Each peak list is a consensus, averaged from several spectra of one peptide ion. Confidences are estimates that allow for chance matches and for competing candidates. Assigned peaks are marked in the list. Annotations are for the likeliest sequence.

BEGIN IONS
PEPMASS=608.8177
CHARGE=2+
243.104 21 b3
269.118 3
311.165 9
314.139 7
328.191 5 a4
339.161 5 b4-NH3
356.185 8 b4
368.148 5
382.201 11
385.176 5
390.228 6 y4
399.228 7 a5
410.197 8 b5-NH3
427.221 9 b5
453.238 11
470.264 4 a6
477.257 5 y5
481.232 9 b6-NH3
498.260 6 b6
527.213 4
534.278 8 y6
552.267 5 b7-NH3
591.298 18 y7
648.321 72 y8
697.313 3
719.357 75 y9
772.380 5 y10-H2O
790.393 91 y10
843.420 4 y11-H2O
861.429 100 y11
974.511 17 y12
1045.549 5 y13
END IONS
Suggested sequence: GNALAAAGGGSGSVK
Match confidence: 99%
Mods: none
Intensity explained: 89%
Backbone bonds with an ion: 10 of 14
Order not shown by the fragments: G1-N2, G12-K15

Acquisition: Taxon: Zea mays. Fragmented using CID.